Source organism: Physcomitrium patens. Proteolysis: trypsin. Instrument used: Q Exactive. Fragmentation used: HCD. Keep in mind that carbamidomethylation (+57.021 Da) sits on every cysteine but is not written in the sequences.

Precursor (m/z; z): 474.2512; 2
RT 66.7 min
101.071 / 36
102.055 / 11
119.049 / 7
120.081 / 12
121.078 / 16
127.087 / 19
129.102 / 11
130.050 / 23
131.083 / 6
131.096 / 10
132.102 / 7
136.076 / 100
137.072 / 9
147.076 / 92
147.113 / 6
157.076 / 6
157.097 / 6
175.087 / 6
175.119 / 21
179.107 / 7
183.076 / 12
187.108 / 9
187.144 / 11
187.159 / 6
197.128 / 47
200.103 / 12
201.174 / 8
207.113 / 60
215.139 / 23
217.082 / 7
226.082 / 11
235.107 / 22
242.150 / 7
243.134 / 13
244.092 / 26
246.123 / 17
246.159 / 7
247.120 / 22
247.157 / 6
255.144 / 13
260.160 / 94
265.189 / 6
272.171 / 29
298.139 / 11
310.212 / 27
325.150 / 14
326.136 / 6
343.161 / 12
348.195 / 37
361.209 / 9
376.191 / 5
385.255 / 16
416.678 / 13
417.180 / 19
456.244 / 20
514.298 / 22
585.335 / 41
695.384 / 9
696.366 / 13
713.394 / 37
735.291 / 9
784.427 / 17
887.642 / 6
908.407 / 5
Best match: YAQAELPR
Confidence: secure
Elemental formula: C42H66N12O13 | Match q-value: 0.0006 | Protein match: Glutamate decarboxylase (LOC112291391, A0A2K1JIQ4) | Organism: Physcomitrium patens | Neutral mass: 946.488 Da | Order taken from the database: none
Fragment assignments:
mz,ion
101.07,Q immonium
102.06,E immonium
136.08,Y immonium
175.12,y1
207.11,a2
235.11,b2
255.14,y2-NH3
272.17,y2
348.20,y6-H2O^2
385.26,y3
417.18,b4-NH3
514.30,y4
585.34,y5
695.38,y6-H2O
696.37,y6-NH3
713.39,y6
784.43,y7